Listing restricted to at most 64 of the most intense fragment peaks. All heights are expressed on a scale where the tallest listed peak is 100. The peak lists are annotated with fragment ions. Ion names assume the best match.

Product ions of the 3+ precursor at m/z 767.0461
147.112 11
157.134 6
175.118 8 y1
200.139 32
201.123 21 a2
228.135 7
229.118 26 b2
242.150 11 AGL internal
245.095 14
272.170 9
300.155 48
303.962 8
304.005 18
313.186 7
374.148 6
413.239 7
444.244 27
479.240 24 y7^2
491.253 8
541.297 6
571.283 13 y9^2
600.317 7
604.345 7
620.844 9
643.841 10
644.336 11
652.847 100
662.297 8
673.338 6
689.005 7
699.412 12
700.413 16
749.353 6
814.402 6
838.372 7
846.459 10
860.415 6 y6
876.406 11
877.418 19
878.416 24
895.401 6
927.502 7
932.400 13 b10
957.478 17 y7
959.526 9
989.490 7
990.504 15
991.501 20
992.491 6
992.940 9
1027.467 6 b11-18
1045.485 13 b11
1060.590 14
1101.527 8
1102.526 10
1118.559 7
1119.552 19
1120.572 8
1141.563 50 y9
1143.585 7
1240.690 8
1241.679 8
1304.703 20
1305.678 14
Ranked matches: {"VEGSSQESAGLIPSPELQEWR": "probable"}
PTMs: none
Mass error: +1.6 ppm
Share of listed intensity explained: 23%
Taxon: Bos taurus
Observed mass: 2298.116 Da
Residues the ladder does not order: V1-E2, G3-G10, P13-S14, E16-W20

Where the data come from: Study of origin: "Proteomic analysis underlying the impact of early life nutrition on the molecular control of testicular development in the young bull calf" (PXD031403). The material is from Bos taurus. Conditions of this sample: material: testes parenchyma. The protein sample was treated with trypsin for digestion. MS/MS on Q Exactive, fragmentation by HCD.